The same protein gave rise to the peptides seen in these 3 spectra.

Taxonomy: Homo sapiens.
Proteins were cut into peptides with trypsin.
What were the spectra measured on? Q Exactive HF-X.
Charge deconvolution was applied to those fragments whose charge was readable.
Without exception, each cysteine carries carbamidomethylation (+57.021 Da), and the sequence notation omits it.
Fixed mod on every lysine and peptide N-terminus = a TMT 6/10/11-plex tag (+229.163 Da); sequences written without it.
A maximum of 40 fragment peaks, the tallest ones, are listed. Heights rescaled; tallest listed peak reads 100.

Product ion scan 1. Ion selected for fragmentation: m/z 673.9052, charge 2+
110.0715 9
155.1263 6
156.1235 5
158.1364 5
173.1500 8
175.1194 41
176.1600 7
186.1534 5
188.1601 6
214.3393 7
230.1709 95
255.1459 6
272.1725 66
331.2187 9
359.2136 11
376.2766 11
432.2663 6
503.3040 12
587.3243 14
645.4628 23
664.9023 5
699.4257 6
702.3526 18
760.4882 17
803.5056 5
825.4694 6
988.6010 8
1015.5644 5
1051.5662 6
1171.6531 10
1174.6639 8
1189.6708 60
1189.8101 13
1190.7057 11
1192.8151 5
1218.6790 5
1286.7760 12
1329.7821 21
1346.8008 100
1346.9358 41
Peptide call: ELDDLKR (95%)
Fragment ions: y1 (175.1194), tag ion (230.1709), a1 (331.2187), b1 (359.2136), b3 (587.3243), y3 (645.4628), prec-H2O++ (664.9023), b4 (702.3526), y4 (760.4882), y6 (988.6010), prec (1346.8008)

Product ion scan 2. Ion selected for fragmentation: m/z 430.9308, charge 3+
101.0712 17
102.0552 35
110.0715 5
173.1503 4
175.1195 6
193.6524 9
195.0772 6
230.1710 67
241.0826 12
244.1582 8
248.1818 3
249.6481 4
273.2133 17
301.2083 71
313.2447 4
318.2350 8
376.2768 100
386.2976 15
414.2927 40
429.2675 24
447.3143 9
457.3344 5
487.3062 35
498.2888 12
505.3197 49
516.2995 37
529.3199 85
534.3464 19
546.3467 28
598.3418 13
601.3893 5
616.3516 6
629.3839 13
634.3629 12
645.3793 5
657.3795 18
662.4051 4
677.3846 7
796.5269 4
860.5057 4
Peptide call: AQSLQSAK (99%)
Fragment ions: immonium Q (101.0712), tag ion (230.1710), a1 (273.2133), b1 (301.2083), y1 (376.2768), b2 (429.2675), y2 (447.3143), b3-H2O (498.2888), b3 (516.2995), y3 (534.3464), a4 (601.3893), b4 (629.3839), y4-NH3 (645.3793), y4 (662.4051)

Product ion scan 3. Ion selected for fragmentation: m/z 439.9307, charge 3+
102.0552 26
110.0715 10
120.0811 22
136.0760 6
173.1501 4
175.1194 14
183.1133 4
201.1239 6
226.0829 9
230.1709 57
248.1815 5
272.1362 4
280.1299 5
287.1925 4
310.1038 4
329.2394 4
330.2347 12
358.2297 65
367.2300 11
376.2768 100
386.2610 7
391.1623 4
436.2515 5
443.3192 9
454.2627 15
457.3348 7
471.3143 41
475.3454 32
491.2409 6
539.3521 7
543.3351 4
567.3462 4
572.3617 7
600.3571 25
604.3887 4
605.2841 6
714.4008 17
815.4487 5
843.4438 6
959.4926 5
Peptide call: QLENEVK (99%)
Fragment ions: immonium E (102.0552), tag ion (230.1709), a1 (330.2347), b1 (358.2297), y1 (376.2768), a2 (443.3192), y2-H2O (457.3348), b2 (471.3143), y2 (475.3454), a3 (572.3617), b3 (600.3571), y3 (604.3887), b4 (714.4008), a5 (815.4487), b5 (843.4438)

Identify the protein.
Periplakin (PPL, O60437).